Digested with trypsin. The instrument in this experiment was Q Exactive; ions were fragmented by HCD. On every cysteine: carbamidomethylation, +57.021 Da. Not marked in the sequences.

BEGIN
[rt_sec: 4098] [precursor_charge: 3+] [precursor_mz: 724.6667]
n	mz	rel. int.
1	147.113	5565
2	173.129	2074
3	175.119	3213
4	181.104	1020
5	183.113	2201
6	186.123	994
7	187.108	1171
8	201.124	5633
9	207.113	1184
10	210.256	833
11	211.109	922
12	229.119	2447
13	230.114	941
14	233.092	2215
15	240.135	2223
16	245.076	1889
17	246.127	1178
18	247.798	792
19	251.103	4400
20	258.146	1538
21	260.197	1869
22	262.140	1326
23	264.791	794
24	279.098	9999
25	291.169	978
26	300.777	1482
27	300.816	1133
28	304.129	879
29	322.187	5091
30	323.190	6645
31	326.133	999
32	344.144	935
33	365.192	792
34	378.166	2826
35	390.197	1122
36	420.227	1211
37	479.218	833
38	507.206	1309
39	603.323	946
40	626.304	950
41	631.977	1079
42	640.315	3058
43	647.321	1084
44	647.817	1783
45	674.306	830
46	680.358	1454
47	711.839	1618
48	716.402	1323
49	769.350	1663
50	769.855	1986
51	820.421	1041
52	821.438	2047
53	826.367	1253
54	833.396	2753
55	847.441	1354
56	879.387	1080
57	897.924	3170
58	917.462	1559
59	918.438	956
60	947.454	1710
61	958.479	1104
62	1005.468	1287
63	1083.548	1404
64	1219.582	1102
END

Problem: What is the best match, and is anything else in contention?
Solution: YDVEKDEPVRDAN[Deamidated]GYCIK
Match confidence: strong

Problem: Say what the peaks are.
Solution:
y1: 147.113
a2: 251.103
y2: 260.197
b2: 279.098
int. DVE-H2O: 326.133
int. DVE: 344.144
b3: 378.166
y3: 420.227
b4: 507.206
y5: 640.315
y11²⁺: 647.321
y12²⁺: 711.839
y13²⁺: 769.350
y13²⁺ M+1: 769.855
y7: 826.367
y14²⁺: 833.396
b7: 879.387
y15²⁺: 897.924
y16²⁺: 947.454

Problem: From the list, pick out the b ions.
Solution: b2, b3, b4 and b7.

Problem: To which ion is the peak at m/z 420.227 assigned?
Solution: m/z 420.227 represents y3, namely the last 3 residues (CIK), charge 1+.

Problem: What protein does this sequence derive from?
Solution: Long-chain fatty acid transport protein 2 (Slc27a2, P97524), residues 399 to 416; it is shared, with other genes numbering 1.

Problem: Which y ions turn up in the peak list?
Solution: y1, y2, y3, y5, y7, y11, y12, y13, y14, y15 and y16.